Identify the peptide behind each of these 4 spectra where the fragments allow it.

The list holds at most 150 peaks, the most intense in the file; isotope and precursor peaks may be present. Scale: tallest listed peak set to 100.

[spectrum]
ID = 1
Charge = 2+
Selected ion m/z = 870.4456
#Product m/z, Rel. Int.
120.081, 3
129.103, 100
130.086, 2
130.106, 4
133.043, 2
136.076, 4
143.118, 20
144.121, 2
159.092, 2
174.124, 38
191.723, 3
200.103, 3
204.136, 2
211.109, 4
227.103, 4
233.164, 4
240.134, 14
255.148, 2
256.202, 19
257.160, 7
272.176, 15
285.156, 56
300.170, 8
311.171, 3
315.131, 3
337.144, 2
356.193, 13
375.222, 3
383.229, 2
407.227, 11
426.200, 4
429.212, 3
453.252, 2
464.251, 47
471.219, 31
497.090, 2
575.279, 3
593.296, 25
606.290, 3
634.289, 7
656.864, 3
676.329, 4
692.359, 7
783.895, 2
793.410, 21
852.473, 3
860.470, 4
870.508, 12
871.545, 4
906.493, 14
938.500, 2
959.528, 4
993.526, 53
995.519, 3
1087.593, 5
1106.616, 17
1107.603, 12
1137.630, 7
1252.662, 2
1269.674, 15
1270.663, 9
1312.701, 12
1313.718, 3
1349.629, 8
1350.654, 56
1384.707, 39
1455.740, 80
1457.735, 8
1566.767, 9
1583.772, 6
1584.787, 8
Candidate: [+57.0215]-VQADYLSLTVEGPYK (0.75) or none of these (0.25)
Neutral mass: 1738.877 Da
Explained peaks: 407.227 -> y3; 464.251 -> y4; 593.296 -> y5; 692.359 -> y6; 793.410 -> y7; 906.493 -> y8; 993.526 -> y9; 1106.616 -> y10; 1269.674 -> y11; 1384.707 -> y12; 1455.740 -> y13; 285.156 -> b2; 356.193 -> b3; 471.219 -> b4; 634.289 -> b5; 130.086 -> y1-NH3; 575.279 -> y5-H2O; 1252.662 -> y11-NH3; 1566.767 -> y14-NH3; 783.895 -> y14-NH3 2+; 129.103 -> a1; 257.160 -> a2; 606.290 -> a5; 200.103 -> internal-QA; 315.131 -> internal-QAD; 136.076 -> immonium Y; 130.106 -> a1 isotope

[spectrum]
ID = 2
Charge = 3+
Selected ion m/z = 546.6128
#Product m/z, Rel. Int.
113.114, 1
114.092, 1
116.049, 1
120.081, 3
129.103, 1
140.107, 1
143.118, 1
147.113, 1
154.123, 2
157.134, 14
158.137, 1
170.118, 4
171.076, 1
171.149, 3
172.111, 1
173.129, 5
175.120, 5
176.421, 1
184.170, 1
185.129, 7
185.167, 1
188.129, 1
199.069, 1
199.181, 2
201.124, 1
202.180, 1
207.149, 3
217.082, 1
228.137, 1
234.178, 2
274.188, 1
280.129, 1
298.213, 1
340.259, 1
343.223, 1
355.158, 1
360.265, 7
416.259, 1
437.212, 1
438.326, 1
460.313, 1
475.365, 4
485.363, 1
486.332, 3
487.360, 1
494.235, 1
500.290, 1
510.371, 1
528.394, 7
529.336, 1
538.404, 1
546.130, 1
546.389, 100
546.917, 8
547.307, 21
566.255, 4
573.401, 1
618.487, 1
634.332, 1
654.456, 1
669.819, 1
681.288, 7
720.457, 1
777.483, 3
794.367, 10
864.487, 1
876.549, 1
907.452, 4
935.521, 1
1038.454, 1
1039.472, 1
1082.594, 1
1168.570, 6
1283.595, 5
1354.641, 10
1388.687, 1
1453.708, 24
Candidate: unknown
Neutral mass: 1636.817 Da

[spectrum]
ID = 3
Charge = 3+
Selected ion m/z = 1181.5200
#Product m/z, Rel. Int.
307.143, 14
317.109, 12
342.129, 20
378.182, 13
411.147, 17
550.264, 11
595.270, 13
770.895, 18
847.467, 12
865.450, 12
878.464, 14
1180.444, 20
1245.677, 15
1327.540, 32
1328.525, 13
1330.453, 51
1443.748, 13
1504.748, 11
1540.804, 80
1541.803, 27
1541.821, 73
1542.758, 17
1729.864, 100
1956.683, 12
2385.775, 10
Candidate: APDAM[+15.9949]GDVYEDFPEDC[+57.0215]ATPPEAAEVLAIATAC[+57.0215]K as its M+2 isotope (0.60) or none of these (0.40)
Neutral mass: 3541.538 Da (M+2 peak)
Explained peaks: 307.143 -> y2; 378.182 -> y3; 550.264 -> y5; 847.467 -> y8; 1443.748 -> y14; 1540.804 -> y15; 770.895 -> y15 2+; 342.129 -> internal-PED; 595.270 -> internal-PPEAAE; 1541.803 -> y15 isotope; 1541.821 -> y15 isotope

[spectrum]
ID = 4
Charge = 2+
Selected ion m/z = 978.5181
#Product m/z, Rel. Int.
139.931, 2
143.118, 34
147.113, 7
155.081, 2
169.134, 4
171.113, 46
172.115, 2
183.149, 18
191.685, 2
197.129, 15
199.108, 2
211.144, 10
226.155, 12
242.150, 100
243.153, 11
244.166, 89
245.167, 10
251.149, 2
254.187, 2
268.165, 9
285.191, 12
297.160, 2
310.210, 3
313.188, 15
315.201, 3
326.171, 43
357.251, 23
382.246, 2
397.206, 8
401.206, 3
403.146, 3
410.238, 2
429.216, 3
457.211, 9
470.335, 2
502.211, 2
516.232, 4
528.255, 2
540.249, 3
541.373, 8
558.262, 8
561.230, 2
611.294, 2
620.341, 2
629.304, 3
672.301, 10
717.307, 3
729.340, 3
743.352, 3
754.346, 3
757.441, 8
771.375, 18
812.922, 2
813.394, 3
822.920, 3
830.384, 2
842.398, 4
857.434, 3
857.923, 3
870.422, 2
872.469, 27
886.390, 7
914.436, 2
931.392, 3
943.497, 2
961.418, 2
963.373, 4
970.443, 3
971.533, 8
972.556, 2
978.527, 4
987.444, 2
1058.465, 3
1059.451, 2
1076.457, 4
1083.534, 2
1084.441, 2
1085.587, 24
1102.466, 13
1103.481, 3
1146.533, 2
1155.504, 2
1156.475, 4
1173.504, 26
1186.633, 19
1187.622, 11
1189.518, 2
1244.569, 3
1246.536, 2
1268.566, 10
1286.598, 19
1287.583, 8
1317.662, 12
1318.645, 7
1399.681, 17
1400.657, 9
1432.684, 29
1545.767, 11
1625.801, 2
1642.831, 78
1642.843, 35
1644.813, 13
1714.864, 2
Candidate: GIAAPLDMTNVDTDAIIPK as its M+1 isotope (0.99)
Theoretical neutral mass: 1954.0081 Da
Bonds covered: 16 of 18
Neutral mass: 1955.022 Da (M+1 peak)
Order taken from the database: G1-I2, T13-D14
Explained peaks: 147.113 -> y1; 244.166 -> y2; 357.251 -> y3; 470.335 -> y4; 541.373 -> y5; 757.441 -> y7; 872.469 -> y8; 971.533 -> y9; 1085.587 -> y10; 1186.633 -> y11; 1317.662 -> y12; 1432.684 -> y13; 1545.767 -> y14; 1642.831 -> y15; 857.434 -> y16 2+; 171.113 -> b2; 242.150 -> b3; 313.188 -> b4; 410.238 -> b5; 870.422 -> b9; 1083.534 -> b11; 226.155 -> y2-H2O; 1625.801 -> y15-NH3; 812.922 -> y15-H2O 2+; 813.394 -> y15-NH3 2+; 620.341 -> b7-H2O; 143.118 -> a2; 285.191 -> a4; 382.246 -> a5; 183.149 -> internal-PL-CO; 211.144 -> internal-PL; 326.171 -> internal-PLD; 397.206 -> internal-APLD; 403.146 -> internal-DTDA; 457.211 -> internal-PLDM; 558.262 -> internal-PLDMT; 672.301 -> internal-PLDMTN; 172.115 -> b2 isotope; 243.153 -> b3 isotope; 245.167 -> y2 isotope

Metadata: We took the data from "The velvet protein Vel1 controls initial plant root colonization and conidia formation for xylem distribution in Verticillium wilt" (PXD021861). Source species: Verticillium dahliae JR2. The protease used was trypsin. The mass spectrometer used for acquisition was Q Exactive HF. Charge deconvolution was applied to those fragments whose charge was readable.